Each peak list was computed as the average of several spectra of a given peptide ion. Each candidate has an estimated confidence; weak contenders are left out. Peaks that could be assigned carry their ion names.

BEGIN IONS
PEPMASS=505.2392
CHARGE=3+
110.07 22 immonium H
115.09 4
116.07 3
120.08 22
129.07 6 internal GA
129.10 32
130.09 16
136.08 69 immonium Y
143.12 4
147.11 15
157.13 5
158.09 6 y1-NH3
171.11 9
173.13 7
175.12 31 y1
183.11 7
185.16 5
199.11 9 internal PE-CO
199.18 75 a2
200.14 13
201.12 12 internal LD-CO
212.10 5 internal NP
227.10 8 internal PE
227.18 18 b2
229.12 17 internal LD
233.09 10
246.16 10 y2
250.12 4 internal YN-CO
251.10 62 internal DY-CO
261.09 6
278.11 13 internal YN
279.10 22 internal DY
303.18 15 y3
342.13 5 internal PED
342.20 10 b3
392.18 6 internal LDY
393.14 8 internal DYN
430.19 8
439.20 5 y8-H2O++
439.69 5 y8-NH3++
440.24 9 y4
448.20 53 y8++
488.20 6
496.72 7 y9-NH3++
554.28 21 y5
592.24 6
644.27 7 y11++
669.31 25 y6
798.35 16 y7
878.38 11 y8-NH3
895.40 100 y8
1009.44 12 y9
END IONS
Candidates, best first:
1. ILDYNPEDNHGAR (0.99)
Modified residues: none | Molecular formula: C64H96N20O23 | Intensity explained: 80% | Bonds covered: 11 of 12

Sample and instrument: The sample is from Escherichia coli. Fragmentation | HCD.